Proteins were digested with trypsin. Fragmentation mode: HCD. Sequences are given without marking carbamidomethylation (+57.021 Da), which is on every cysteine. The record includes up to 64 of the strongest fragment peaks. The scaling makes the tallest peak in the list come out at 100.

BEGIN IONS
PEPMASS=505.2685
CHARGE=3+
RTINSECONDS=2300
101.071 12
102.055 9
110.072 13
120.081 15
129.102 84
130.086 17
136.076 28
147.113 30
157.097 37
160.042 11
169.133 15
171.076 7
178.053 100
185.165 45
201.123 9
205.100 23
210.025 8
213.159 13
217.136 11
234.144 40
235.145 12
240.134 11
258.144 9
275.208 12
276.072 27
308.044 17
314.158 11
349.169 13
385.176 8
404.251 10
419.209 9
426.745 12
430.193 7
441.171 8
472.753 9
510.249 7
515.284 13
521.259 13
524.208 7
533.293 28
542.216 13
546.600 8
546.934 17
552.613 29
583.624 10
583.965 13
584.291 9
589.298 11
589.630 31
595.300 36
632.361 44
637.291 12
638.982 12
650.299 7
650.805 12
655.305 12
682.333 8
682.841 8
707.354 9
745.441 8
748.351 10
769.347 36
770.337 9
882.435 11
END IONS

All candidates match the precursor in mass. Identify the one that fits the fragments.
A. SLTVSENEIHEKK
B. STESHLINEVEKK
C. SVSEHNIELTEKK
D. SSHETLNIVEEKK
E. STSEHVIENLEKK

The peptide is SSHETLNIVEEKK (D). Matched b and y ions per candidate: 4 for A, 7 for B, 3 for C, 12 for D and 4 for E.

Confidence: 0.99
Ion assignments:
102.055 imm E
110.072 imm H
129.102 y1-18
130.086 y1-17
147.113 y1
258.144 y4-18^2
275.208 y2
385.176 b7^2
404.251 y3
441.171 b4
515.284 y4-18
524.208 b5-18
533.293 y4
542.216 b5
632.361 y5
637.291 b6-18
655.305 b6
745.441 y6
769.347 b7
882.435 b8